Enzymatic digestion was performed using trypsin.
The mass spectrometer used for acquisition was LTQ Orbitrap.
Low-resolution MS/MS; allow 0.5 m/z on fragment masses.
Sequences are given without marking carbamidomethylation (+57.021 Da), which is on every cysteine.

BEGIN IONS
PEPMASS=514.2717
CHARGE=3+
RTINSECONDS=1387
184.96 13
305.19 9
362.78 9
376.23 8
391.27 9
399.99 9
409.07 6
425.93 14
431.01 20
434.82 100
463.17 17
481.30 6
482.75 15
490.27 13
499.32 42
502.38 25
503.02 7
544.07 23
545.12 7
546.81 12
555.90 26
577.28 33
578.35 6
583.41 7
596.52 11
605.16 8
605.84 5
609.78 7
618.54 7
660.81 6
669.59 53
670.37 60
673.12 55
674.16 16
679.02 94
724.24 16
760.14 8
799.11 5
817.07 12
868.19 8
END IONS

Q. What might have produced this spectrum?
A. ALFVLESGFNSATGK
Match probability: 99%
Could also be: nothing close

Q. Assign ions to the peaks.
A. 184.96 b2 | 305.19 y3 | 362.78 y7²⁺ | 376.23 y4 | 391.27 y8²⁺ | 399.99 b8-H2O²⁺ | 409.07 b8²⁺ | 431.01 b4 | 434.82 y9²⁺ | 463.17 y5 | 482.75 b9²⁺ | 490.27 y10-H2O²⁺ | 499.32 y10²⁺ | 544.07 b5 | 545.12 b5 isotope | 546.81 y11-H2O²⁺ | 555.90 y11²⁺ | 577.28 y6 | 578.35 y6 isotope | 583.41 b11²⁺ | 605.16 y12²⁺ | 609.78 b12-H2O²⁺ | 618.54 b12²⁺ | 669.59 b13²⁺ | 673.12 b6 | 674.16 b6 isotope | 679.02 y13²⁺ | 724.24 y7 | 760.14 b7 | 868.19 y9

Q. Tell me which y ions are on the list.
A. y3, y4, y5, y6, y7, y8, y9, y10, y11, y12 and y13.

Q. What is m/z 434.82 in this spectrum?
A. The m/z 434.82 peak is y9²⁺, meaning the last 9 residues (SGFNSATGK), charge 2+.